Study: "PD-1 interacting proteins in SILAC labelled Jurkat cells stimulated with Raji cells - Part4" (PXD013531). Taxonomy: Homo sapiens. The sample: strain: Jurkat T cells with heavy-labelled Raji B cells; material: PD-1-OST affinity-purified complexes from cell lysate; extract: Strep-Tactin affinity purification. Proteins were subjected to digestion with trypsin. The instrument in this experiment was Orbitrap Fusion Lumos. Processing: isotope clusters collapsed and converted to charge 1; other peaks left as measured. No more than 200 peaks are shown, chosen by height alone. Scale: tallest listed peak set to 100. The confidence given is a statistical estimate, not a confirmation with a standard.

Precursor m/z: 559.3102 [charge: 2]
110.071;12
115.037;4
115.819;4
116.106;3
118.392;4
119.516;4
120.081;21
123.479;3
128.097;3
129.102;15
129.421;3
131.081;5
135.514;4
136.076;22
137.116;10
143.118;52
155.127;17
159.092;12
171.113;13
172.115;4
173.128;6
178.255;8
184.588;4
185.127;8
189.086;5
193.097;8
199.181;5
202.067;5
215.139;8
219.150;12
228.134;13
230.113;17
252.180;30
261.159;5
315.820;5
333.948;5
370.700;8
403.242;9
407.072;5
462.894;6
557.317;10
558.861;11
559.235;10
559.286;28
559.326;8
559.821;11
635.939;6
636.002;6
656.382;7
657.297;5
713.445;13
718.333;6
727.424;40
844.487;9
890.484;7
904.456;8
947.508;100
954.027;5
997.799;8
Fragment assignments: 155.13: y1+; 252.18: y2+; 656.38: y5+; 727.42: y6+; 890.48: y7+; 947.51: y8+; 171.11: b2+; 228.13: b3+; 137.12: y1-H2O+; 143.12: a2+; 136.08: imm. Y; 172.12: b2+ M+1
Likeliest peptide: GLGYAQYLPK[+8.0142] (confidence 99%)
Modified residues: a heavy SILAC label on K10
Formula: C47[13C]6H80N10[15N]2O14
Monoisotopic mass: 1116.6059 Da
Matched intensity: 46%
Backbone bonds with an ion: 6 of 9
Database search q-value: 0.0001
Protein match: Mitochondrial inner membrane m-AAA protease component AFG3L2 (AFG3L2, Q9Y4W6)
Residues: 602-611
Observed mass: 1116.606 Da